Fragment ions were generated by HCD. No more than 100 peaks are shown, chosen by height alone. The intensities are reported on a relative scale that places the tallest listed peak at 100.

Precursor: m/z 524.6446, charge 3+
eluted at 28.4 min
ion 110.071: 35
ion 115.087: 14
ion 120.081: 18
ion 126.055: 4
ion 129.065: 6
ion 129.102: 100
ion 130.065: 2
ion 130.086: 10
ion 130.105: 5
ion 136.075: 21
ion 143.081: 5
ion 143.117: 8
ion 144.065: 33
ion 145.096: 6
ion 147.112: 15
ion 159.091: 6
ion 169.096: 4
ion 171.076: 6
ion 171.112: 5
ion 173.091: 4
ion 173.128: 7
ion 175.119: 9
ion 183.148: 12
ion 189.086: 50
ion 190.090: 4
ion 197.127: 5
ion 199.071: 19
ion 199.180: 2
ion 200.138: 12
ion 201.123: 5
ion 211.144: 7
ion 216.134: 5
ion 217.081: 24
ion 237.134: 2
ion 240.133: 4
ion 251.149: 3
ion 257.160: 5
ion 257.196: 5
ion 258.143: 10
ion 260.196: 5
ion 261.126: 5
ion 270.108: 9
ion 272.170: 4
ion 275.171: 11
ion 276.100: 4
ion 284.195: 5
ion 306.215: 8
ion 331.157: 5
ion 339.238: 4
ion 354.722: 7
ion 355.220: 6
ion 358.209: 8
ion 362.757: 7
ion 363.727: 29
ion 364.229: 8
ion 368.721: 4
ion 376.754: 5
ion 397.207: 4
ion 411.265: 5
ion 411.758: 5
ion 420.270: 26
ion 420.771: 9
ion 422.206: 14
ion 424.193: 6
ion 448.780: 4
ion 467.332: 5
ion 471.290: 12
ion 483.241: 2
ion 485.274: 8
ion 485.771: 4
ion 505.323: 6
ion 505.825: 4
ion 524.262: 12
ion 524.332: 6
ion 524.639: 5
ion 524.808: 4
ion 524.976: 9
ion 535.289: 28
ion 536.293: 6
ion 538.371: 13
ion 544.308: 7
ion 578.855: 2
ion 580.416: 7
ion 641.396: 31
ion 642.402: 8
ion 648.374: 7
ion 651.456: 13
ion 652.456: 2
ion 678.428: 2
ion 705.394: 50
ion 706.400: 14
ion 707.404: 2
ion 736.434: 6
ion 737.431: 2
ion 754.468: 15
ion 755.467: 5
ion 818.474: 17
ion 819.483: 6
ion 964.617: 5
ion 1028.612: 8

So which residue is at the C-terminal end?
Residue: lysine (K).

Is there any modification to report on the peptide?
Yes, this peptide carries oxidation on M12.

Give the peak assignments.
129.10 -> y1-18, 705.39 -> y6, 189.09 -> a2, 641.40 -> y6-64, 535.29 -> y4, 217.08 -> b2, 199.07 -> b2-18, 818.47 -> y7, 147.11 -> y1, 422.21 -> y3, 706.40 -> y6 isotope, 471.29 -> y4-64, 275.17 -> y2, 130.09 -> y1-17, 258.14 -> y2-17, 270.11 -> b3-18, 524.98 -> precursor^3 isotope, 642.40 -> y6-64 isotope, 358.21 -> y3-64, 1028.61 -> y9, 648.37 -> y5, 544.31 -> b5, 819.48 -> y7 isotope, 736.43 -> b7-18, 536.29 -> y4 isotope, 524.64 -> precursor^3, 257.16 -> y2-18, 284.20 -> int(IIG), 467.33 -> int(KKPI), 964.62 -> y9-64, 130.11 -> y1-18 isotope, 339.24 -> int(KPI), 190.09 -> a2 isotope, 368.72 -> b7-18^2, 578.86 -> y10^2, 737.43 -> b7-18 isotope, 678.43 -> y12^2, 707.40 -> y6 2nd isotope

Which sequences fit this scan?
1) DTAKKPIIGILM[+15.9949]QK (99%)

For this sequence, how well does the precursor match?
Using the theoretical m/z of 524.6445, one obtains an error of +0.2 ppm.

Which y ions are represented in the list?
y1, y2, y3, y4, y5, y6, y7, y9, y10 and y12.

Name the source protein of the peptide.
Gamma-glutamyl hydrolase (GGH, Q92820), residues 29 to 42.